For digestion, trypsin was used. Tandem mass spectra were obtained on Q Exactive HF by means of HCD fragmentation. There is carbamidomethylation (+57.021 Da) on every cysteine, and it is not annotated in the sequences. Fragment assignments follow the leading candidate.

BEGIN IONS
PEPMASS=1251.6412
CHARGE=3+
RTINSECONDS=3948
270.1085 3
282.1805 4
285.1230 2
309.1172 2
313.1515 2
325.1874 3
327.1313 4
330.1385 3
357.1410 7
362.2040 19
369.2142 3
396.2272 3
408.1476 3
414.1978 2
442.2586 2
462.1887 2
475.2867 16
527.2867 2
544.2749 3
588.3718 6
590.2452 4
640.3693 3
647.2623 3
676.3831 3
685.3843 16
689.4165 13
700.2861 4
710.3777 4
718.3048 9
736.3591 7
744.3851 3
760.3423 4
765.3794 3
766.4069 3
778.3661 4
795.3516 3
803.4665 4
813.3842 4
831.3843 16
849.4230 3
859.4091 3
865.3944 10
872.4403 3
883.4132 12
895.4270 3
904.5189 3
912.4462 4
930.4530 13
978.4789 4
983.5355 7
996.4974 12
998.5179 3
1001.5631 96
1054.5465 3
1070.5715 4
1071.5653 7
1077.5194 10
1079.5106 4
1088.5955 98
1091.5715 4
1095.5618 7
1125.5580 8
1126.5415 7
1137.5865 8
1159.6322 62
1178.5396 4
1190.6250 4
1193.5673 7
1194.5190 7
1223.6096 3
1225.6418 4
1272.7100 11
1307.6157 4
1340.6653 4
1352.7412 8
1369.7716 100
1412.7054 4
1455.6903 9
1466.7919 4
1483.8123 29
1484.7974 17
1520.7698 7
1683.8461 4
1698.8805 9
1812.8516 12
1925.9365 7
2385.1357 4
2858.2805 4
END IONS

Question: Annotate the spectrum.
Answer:
270.11  b3-H2O
282.18  PLA internal
313.15  PTN internal
325.19  NPL internal
330.14  SQN internal
357.14  b4-H2O
362.20  y4
369.21  PLAS internal
396.23  NPLA internal
414.20  PTNT internal
462.19  b5
475.29  y5
527.29  PTNTL internal
588.37  y6
590.25  b6
640.37  PTNTLL internal
647.26  b7
676.38  y14-H2O²⁺
685.38  y14²⁺
689.42  y7
700.29  b8-H2O
718.30  b8
803.47  y8
813.38  b9-H2O
831.38  b9
904.52  y9
912.45  b10-H2O
930.45  b10
983.54  y10-H2O
1001.56  y10
1070.57  y11-H2O
1071.57  y11-NH3
1077.52  b11
1088.60  y11
1126.54  b21-H2O²⁺
1159.63  y12
1190.63  b12
1272.71  y13
1352.74  y14-NH3
1369.77  y14
1466.79  y15-NH3
1483.81  y15
1520.77  b15
1683.85  b16
1698.88  y17
1812.85  b17
1925.94  b18

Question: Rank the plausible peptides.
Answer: ADTSSQGALVFLSKDYEIESQNPLASPTNTLLGSAK
Probability correct: 0.99

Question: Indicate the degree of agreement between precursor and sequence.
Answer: m/z (calc) = 1251.6337; error = +6.0 ppm.